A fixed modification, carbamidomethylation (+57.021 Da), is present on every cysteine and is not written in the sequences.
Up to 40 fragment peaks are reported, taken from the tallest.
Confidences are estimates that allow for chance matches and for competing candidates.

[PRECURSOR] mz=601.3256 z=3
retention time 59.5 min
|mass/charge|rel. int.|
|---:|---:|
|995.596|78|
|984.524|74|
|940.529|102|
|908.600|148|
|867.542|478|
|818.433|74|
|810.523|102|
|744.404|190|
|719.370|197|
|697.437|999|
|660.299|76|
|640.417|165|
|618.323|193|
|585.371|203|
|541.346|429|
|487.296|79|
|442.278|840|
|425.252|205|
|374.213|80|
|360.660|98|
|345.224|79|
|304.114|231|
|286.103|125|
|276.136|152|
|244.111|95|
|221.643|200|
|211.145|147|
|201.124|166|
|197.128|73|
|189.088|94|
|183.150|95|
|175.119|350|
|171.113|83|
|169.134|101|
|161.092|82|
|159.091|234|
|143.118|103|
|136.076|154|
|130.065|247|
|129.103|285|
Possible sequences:
  TSDIGWFQGLGVVPGLR (confidence 0.99)
PTMs: none; Chemical formula: C83H128N22O23; Explained intensity: 68%; Cleavages seen: 12 of 16; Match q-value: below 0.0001; Source protein: Acetyltransferase (Partial match) (FRAAL0373, Q0RTP9); Protein positions: 92-108; Measured neutral mass: 1800.955 Da; Stretches of unproven order: T1-S2, I4-W6, G15-L16
Fragment ions: int(IG-28) = 143.12; imm(W) = 159.09; a2 = 161.09; int(VP-28) = 169.13; int(IG) = 171.11; y1 = 175.12; b2 = 189.09; int(VP) = 197.13; y4^2+ = 221.64; int(GW) = 244.11; int(FQ) = 276.14; b3-18 = 286.10; b3 = 304.11; y3 = 345.22; y4-17 = 425.25; y4 = 442.28; y5 = 541.35; y6 = 640.42; b6 = 660.30; y7 = 697.44; y8 = 810.52; y9 = 867.54; y10 = 995.60

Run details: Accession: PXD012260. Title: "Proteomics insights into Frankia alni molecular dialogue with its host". The sample material stems from Frankia alni ACN14a. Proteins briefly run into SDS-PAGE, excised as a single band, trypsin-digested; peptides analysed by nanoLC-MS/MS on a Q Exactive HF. Recorded for this sample: strain: ACN14a. Proteolysis was carried out with trypsin.